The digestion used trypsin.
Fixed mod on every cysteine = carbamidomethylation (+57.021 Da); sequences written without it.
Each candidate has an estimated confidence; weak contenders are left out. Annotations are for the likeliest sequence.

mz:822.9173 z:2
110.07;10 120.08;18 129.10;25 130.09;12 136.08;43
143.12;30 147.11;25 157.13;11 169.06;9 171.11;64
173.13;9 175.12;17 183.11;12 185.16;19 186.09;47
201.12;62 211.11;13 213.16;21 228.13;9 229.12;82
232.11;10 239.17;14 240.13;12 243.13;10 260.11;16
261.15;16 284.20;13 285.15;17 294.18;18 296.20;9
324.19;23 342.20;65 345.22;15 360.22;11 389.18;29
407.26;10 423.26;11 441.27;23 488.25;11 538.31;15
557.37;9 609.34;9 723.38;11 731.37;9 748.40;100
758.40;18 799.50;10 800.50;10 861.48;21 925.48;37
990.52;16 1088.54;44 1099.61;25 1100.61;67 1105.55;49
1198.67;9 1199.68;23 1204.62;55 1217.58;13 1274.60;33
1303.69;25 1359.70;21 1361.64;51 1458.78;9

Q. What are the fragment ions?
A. y1 at 147.11, y2 at 294.18, y3 at 407.26, y4 at 538.31, y5 at 609.34, y6 at 723.38, y8 at 925.48, y9 at 1088.54, y10 at 1217.58, y11 at 1274.60, y12 at 1361.64, b2 at 171.11, b3 at 284.20, y1-H2O at 129.10, y1-NH3 at 130.09, a2 at 143.12, imm(F) at 120.08, imm(Y) at 136.08

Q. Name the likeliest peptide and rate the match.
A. VALSGEYTTNAMLFK (confidence 99%)

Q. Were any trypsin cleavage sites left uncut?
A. It has none.

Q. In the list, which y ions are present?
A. y1, y2, y3, y4, y5, y6, y8, y9, y10, y11 and y12.